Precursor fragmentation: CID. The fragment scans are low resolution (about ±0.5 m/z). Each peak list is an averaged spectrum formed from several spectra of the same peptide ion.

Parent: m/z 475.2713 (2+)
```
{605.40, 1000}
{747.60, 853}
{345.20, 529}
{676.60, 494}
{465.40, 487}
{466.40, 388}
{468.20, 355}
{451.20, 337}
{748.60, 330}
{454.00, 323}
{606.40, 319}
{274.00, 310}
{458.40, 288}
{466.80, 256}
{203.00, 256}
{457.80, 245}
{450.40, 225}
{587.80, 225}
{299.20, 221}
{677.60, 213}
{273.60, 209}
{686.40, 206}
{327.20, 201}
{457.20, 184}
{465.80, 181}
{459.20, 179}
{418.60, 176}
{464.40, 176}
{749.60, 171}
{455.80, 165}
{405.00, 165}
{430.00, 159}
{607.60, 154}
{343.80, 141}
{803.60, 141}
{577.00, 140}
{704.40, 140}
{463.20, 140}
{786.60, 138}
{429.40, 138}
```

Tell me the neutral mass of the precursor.
948.528 Da, found by subtracting 1.00728 from the m/z and multiplying the difference by 2.

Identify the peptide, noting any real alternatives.
1. SDAAFLVVK (0.99)

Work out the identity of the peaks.
| m/z | ion |
|---|---|
| 605.40 | y5 |
| 747.60 | y7 |
| 345.20 | b4 or y3 |
| 676.60 | y6 |
| 748.60 | y7+i |
| 606.40 | y5+i |
| 274.00 | b3 |
| 458.40 | y4 |
| 203.00 | b2 |
| 677.60 | y6+i |
| 686.40 | b7-H2O |
| 327.20 | b4-H2O or y3-H2O |
| 803.60 | b8 |
| 704.40 | b7 |

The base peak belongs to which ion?
The peak at m/z 605.40 is the ion y5, which here means the last 5 residues (FLVVK), charge 1+.

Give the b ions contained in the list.
b2, b3, b7 and b8.

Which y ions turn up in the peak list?
y4, y5, y6 and y7.

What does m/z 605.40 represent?
The m/z 605.40 peak is y5, meaning the last 5 residues (FLVVK), charge 1+.